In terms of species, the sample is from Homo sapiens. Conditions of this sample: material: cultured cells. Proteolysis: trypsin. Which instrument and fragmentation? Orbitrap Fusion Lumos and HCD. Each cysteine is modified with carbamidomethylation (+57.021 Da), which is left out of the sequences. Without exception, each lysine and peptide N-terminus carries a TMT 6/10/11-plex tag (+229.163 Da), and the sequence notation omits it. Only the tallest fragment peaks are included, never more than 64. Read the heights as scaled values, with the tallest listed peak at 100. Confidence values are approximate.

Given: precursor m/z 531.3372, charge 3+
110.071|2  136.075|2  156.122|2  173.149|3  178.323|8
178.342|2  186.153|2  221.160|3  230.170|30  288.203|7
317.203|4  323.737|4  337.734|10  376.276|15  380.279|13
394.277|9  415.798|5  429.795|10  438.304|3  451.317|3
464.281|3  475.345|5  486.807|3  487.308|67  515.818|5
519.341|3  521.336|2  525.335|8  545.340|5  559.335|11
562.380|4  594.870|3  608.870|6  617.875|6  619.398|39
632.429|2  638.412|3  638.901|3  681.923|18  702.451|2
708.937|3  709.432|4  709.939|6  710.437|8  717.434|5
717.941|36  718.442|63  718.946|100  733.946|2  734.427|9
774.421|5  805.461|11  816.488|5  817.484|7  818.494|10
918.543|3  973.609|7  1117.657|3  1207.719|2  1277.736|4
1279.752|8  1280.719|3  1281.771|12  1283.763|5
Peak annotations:
- intact tag, 230.170
- b1, 317.203
- b2(2+), 337.734
- y1, 376.276
- b3(2+), 394.277
- b4(2+), 429.795
- y2, 475.345
- b5(2+), 487.308
- b6(2+), 515.818
- p-H2O(3+), 525.335
- b7(2+), 559.335
- y3, 562.380
- b8(2+), 608.870
- y4, 619.398
- y8(2+), 638.412
- y5, 734.427
- y6, 805.461
- y7, 918.543
- b5, 973.609
- b7, 1117.657
Shortlist:
1. SKIADGSVK: 0.99
Monoisotopic mass: 1590.9913 Da; Matched intensity: 40%; Bonds covered: 8 of 8; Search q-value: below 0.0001; Precursor neutral mass: 1590.990 Da